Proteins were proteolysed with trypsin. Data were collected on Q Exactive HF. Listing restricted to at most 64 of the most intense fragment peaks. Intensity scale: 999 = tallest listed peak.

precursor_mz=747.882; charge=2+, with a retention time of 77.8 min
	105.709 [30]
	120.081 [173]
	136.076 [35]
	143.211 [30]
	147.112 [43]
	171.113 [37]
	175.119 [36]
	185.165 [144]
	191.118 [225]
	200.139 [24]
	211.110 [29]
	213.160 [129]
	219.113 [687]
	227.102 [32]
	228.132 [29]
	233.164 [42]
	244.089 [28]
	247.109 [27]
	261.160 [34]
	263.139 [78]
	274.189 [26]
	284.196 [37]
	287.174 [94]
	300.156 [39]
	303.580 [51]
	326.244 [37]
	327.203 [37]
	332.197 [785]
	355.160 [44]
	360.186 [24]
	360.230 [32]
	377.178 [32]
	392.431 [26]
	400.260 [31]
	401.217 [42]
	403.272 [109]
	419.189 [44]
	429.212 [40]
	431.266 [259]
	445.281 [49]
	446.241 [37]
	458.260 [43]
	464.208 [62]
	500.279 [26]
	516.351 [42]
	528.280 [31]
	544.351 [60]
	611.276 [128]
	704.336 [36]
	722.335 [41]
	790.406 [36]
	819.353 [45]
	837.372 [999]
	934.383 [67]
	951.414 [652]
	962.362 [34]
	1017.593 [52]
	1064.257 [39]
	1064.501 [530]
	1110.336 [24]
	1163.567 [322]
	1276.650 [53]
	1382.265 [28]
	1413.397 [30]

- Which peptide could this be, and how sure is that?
  AFIVLNPEFSSRD, probability 0.99

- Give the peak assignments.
  837.372  y(7)
332.197  b(3)
219.113  b(2)
951.414  y(8)
1064.501  y(9)
1163.567  y(10)
431.266  b(4)
191.118  a(2)
120.081  imm F
185.165  internal-IV-28
213.160  internal-IV
611.276  y(5)
403.272  a(4)
934.383  y(8)-17
464.208  y(4)
544.351  b(5)
1276.650  y(11)
819.353  y(7)-18
419.189  y(7)(2+)
233.164  internal-FI-28
516.351  a(5)
326.244  internal-IVL
327.203  internal-VLN
704.336  internal-PEFSSR
261.160  internal-FI
377.178  y(3)
227.102  internal-PE
360.230  internal-FIV
228.132  internal-LN
200.139  internal-LN-28

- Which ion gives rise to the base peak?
  The m/z 837.372 peak is y(7), meaning the last 7 residues (PEFSSRD), charge 1+.

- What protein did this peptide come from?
  Acyl-coenzyme A synthetase ACSM1, mitochondrial (ACSM1, Q9BEA2), residues 513 to 525.

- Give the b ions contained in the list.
  b2, b3, b4 and b5.